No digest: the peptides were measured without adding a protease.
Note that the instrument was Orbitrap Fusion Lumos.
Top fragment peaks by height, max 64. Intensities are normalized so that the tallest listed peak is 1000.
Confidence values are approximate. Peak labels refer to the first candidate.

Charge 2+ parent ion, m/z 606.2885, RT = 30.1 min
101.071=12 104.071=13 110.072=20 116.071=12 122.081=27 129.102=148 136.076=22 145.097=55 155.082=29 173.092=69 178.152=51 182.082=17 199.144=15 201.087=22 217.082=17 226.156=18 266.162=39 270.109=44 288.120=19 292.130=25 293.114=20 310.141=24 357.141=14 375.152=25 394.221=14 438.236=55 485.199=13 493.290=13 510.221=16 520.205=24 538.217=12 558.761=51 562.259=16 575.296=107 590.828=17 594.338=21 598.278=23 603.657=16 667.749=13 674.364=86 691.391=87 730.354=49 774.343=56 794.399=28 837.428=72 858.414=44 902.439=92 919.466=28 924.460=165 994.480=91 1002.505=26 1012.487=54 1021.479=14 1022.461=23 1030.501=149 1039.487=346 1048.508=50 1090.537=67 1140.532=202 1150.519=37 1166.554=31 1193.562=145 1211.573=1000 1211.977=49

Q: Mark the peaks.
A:
- 1211.573: p
- 1039.487: y8
- 1140.532: y9
- 924.460: y7
- 1030.501: b9
- 575.296: y4
- 902.439: b8
- 674.364: y5
- 837.428: y6
- 173.092: b2
- 774.343: b7
- 438.236: y3
- 145.097: a2
- 1012.487: b9-H2O
- 270.109: b3-H2O
- 266.162: internal-HK
- 155.082: b2-H2O
- 1002.505: a9
- 375.152: b4
- 292.130: y2-H2O
- 310.141: y2
- 520.205: b5-H2O
- 1022.461: y8-NH3
- 136.076: imm. Y
- 293.114: y2-NH3
- 110.072: imm. H
- 288.120: b3
- 217.082: internal-TD
- 182.082: y1
- 510.221: a5
- 562.259: y9-NH3^2
- 357.141: b4-H2O
- 394.221: internal-HKQ
- 1021.479: y8-H2O
- 493.290: internal-VHKQ
- 538.217: b5
- 101.071: imm. Q

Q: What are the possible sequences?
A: ATDSYVHKQY - confident